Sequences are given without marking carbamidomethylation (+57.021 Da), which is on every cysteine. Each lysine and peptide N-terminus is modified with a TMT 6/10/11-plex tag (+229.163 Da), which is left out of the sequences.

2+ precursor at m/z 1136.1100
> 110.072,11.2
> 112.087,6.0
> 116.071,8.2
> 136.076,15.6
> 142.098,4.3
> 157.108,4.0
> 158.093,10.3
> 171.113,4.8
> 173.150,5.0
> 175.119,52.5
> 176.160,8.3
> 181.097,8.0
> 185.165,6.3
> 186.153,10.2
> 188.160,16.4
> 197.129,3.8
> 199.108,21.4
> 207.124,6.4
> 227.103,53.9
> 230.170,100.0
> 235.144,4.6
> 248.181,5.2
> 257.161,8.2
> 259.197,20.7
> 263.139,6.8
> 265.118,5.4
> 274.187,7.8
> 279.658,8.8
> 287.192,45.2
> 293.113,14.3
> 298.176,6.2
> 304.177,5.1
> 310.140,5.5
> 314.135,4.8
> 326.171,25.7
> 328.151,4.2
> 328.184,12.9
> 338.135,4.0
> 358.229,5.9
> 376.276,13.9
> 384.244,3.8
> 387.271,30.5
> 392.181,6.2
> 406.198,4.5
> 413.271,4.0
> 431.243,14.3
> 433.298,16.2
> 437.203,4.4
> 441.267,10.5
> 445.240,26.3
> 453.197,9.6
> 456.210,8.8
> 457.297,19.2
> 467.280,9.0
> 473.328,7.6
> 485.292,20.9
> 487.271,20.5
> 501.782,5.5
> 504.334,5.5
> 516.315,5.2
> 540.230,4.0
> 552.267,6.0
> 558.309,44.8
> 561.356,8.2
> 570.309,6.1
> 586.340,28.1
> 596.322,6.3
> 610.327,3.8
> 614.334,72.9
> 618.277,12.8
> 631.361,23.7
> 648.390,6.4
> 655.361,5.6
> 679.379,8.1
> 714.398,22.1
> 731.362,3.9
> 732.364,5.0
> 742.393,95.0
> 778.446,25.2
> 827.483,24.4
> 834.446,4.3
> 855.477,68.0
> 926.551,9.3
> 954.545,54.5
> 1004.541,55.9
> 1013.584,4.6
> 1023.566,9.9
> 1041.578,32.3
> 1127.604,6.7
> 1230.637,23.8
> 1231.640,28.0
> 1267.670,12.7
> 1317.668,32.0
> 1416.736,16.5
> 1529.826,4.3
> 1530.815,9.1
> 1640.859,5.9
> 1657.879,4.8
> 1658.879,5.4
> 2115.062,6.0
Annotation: y1 +R 175.119, y2 +V 274.187, y3 +I 387.271, y4 +E 516.315, y5 +Y 679.379, y6 +V 778.446, y8 +PE 1004.541, y10 +PE 1230.637, y11 +S 1317.668, y12 +V 1416.736, y13 +L 1529.826, y14 +Q 1657.879, b1 +G 287.192, b2 +P 384.244, b3 +T 485.292, b4 +E 614.334, b5 +Q 742.393, b6 +L 855.477, b7 +V 954.545, b8 +S 1041.578, b10 +PE 1267.670, y1-18 157.108, y1-17 158.093, y2-17 257.161, y14-17 1640.859, b3-18 467.280, b4-18 596.322, b8-18 1023.566, a1 259.197, a3 457.297, a4 586.340, a5 714.398, a6 827.483, a7 926.551, a8 1013.584, prec-17(2+) 1127.604, internal-PT-28 171.113, internal-PT-18 181.097, internal-PT 199.108, internal-PE 227.103, internal-VY-28 235.144, internal-VY 263.139, internal-YE-28 265.118, internal-YE 293.113, internal-PTE-18 310.140, internal-SPE 314.135, internal-PEV 326.171, internal-PTE 328.151, internal-EVY 392.181, internal-YEI 406.198, internal-PEPE 453.197, internal-PTEQ 456.210, internal-PEPEV 552.267, internal-PEVYE 618.277, internal-PEVYEI 731.362, imm. R-17 112.087, imm. Y 136.076, tag ion 230.170, y10+i 1231.640, y14+i 1658.879
Ranked matches:
  GPTEQLVSPEPEVYEIVR (99%)
Formula: C99[13C]4H164N23[15N]O33 | Precursor error: +2.5 ppm | Explained intensity: 76% | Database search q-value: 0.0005 | Protein's organism: Mus musculus

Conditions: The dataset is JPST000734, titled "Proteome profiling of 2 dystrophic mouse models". The sample analysed here came from Mus musculus. Conditions of this sample: strain: C57BL/6 background; material: tibialis anterior muscle; health: mixed: healthy and Duchenne muscular dystrophy models; time: 80 weeks of age; multiplexed genotypes: wild type, mdx, mdx52 (3 mice each); fraction: IEF fraction 24. enzyme=trypsin. Spectra from Q Exactive, fragmentation method HCD.